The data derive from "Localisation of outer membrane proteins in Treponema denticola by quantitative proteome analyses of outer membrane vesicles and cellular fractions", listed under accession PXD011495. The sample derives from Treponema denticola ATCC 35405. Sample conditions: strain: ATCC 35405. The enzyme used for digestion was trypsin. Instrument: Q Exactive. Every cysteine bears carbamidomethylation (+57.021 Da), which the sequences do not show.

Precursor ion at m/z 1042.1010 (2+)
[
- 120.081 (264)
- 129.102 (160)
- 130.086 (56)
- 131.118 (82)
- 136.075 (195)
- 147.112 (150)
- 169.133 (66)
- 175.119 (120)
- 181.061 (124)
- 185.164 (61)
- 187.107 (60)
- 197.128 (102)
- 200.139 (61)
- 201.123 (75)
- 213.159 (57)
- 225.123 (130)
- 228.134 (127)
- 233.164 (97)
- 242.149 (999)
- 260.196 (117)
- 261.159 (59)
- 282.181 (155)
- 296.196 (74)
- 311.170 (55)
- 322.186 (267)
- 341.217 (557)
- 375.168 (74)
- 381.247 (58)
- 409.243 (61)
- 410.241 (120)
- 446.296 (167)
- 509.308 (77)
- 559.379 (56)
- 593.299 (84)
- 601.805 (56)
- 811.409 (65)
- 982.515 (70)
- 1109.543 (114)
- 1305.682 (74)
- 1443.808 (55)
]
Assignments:
- y1, 147.112
- y2, 260.196
- y4, 446.296
- y5, 559.379
- y13, 1443.808
- b2, 242.149
- b3, 341.217
- y1-H2O, 129.102
- y1-NH3, 130.086
- b2-NH3, 225.123
- VI-CO internal, 185.164
- SV internal, 187.107
- QV-CO internal, 200.139
- IS internal, 201.123
- VI internal, 213.159
- QV internal, 228.134
Potential peptides:
  IQVISVEADTIQNLISVLK - 90%
Modified residues: none
Matched intensity: 53%
From protein: Uncharacterized protein (TDE_1955, Q73LB0)
Location: 140-158
Residues the ladder does not order: I1-Q2, I4-V6, E7-L14, S16-V17